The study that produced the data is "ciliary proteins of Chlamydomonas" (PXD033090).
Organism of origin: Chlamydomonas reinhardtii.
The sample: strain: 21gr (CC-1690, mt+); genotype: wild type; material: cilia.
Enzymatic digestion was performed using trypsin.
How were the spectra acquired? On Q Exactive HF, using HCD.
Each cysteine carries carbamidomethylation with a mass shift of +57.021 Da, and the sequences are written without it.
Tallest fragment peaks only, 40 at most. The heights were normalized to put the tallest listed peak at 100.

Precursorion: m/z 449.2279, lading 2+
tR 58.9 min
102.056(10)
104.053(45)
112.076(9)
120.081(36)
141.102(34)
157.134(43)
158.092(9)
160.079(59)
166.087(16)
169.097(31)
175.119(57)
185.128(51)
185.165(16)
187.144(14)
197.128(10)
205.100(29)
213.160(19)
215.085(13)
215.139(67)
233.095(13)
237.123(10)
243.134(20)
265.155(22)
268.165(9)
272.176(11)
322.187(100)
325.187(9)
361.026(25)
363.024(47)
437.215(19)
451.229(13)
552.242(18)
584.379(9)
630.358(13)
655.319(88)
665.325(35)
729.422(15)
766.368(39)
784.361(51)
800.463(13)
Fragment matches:
y1	175.119
y3	451.229
y5	655.319
y6	784.361
b2	243.134
y1-NH3	158.092
a2	215.139
immonium E	102.056
immonium F	120.081
Plausible peptides: {"IEGFFER": "highly likely, 95%"}
Modified residues: none
Protein: SAM domain-containing protein (CHLRE_01g004550v5, A0A2K3E531)
Organism: Chlamydomonas reinhardtii
Neutral mass: 896.441 Da
Order taken from the database: G3-F4, F5-E6